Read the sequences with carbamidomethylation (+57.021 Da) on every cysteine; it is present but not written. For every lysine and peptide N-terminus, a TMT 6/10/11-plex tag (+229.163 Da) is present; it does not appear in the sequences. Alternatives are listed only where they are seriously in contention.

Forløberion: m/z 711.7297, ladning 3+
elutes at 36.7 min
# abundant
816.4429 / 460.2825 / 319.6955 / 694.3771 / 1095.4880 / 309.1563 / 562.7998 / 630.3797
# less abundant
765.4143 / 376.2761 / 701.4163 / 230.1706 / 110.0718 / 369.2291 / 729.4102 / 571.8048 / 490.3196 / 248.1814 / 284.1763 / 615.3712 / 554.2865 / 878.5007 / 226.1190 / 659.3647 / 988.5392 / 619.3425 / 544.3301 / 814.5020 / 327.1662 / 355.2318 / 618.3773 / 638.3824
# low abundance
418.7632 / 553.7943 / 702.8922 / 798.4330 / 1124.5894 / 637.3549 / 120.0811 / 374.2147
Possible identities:
* NTVANSPQTLLAGM[Oxidation]NK | 0.99
Chemical formula: C85[13C]8H159N23[15N]2O29S; Calculated monoisotopic mass: 2132.1665 Da; Error: +0.3 ppm; Bond coverage: 10 of 15; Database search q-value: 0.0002; Order not shown by the fragments: N1-V3, P7-L10
Marked peaks:
- y1, 376.2761
- y2, 490.3196
- y3, 637.3549
- y4, 694.3771
- y5, 765.4143
- y6, 878.5007
- y11++, 702.8922
- b3, 544.3301
- b4, 615.3712
- b5, 729.4102
- b6, 816.4429
- y3-H2O, 619.3425
- y4-CH4SO, 630.3797
- y6-CH4SO, 814.5020
- b6-H2O, 798.4330
- b9-H2O, 1124.5894
- a5, 701.4163
- int. PQT-H2O, 309.1563
- int. PQT, 327.1662
- int. LLAG, 355.2318
- cleaved tag, 230.1706

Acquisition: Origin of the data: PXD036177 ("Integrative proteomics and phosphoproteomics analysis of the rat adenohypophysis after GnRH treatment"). Source organism: Rattus norvegicus. The proteins underwent trypsin digestion. Instrument and fragmentation method: Q Exactive HF, HCD.